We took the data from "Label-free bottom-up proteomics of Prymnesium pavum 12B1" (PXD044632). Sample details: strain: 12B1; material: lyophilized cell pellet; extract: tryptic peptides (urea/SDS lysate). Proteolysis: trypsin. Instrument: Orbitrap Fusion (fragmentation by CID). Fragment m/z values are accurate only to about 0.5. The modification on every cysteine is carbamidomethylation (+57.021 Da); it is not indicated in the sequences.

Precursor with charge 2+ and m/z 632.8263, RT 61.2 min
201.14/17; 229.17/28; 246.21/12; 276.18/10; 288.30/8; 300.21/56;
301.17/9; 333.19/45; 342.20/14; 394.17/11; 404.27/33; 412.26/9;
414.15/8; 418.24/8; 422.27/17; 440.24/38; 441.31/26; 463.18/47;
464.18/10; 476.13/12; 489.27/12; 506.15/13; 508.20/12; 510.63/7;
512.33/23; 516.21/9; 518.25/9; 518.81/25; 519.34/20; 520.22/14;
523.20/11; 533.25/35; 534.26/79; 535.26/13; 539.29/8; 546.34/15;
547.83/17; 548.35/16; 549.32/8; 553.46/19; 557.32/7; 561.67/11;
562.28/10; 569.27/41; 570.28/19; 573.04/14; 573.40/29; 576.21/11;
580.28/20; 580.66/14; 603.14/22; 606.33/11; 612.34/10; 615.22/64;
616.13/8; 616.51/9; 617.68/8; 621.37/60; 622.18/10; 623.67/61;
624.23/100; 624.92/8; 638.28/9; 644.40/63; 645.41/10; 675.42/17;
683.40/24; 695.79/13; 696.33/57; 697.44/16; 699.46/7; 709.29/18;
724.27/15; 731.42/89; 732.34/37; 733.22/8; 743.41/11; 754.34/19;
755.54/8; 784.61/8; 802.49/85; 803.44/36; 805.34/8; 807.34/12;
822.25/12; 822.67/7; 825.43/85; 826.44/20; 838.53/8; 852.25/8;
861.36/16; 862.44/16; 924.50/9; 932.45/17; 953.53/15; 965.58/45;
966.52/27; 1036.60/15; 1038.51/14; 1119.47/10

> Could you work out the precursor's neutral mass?
That works out to 1263.638 Da: (m/z − 1.00728) × 2.

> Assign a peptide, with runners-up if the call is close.
1. DLAYASPATVTR - 0.99

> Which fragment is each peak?
276.18 [y2]; 644.40 [y6]; 731.42 [y7]; 802.49 [y8]; 965.58 [y9]; 1036.60 [y10]; 518.81 [y10(2+)]; 229.17 [b2]; 300.21 [b3]; 463.18 [b4]; 534.26 [b5]; 621.37 [b6]; 784.61 [y8-18]; 516.21 [b5-18]; 201.14 [a2]; 624.23 [prec-18(2+)]; 464.18 [b4 isotope]; 535.26 [b5 isotope]; 622.18 [b6 isotope]; 645.41 [y6 isotope]; 732.34 [y7 isotope]; 803.44 [y8 isotope]; 966.52 [y9 isotope]

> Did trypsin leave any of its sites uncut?
None were missed.

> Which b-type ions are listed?
b2, b3, b4, b5 and b6.

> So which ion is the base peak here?
m/z 624.23: prec-18(2+), the whole peptide after loss of water.

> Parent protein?
Uncharacterized protein (AB1Y20_021623, A0AB34JM46), residues 2068 to 2079.